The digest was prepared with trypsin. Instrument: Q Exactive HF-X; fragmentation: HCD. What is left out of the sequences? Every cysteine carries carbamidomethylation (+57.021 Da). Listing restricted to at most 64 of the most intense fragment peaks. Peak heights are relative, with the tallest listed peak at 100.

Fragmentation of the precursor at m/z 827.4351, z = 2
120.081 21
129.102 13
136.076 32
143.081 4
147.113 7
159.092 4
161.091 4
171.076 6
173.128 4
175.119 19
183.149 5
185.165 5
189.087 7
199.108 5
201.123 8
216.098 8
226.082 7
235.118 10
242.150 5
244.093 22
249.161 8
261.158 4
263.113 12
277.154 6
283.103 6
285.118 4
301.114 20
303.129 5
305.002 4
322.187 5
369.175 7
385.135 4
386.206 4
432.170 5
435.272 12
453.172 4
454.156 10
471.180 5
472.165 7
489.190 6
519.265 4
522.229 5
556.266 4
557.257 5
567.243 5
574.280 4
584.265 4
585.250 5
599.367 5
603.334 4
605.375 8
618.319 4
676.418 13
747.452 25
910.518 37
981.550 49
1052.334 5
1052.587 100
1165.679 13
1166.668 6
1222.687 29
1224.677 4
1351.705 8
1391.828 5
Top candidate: STNEGIAAYAAAVLFR
Match probability: 99%
Modified residues: none
Molecular formula: C74H116N20O23
Calculated monoisotopic mass: 1652.8522 Da
Precursor error: +2.1 ppm
Matched intensity: 73%
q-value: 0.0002
Measured neutral mass: 1652.856 Da
Peak labels:
120.081 21 F immonium
129.102 13 ?
136.076 32 Y immonium
143.081 4 int AA
147.113 7 ?
159.092 4 ?
161.091 4 a2
171.076 6 b2-H2O
173.128 4 ?
175.119 19 y1
183.149 5 ?
185.165 5 ?
189.087 7 b2
199.108 5 ?
201.123 8 ?
216.098 8 int TN
226.082 7 int NE-H2O
235.118 10 ?
242.150 5 int GIA
244.093 22 int NE
249.161 8 ?
261.158 4 int LF
263.113 12 ?
277.154 6 ?
283.103 6 int NEG-H2O
285.118 4 b3-H2O
301.114 20 int NEG
303.129 5 b3
305.002 4 ?
322.187 5 y2
369.175 7 ?
385.135 4 ?
386.206 4 ?
432.170 5 b4
435.272 12 y3
453.172 4 ?
454.156 10 ?
471.180 5 b5-H2O
472.165 7 b5-NH3
489.190 6 b5
519.265 4 ?
522.229 5 ?
556.266 4 ?
557.257 5 ?
567.243 5 ?
574.280 4 ?
584.265 4 b6-H2O
585.250 5 b6-NH3
599.367 5 ?
603.334 4 y12-NH3^2
605.375 8 y5
618.319 4 ?
676.418 13 y6
747.452 25 y7
910.518 37 y8
981.550 49 y9
1052.334 5 ?
1052.587 100 y10
1165.679 13 y11
1166.668 6 ?
1222.687 29 y12
1224.677 4 ?
1351.705 8 ?
1391.828 5 ?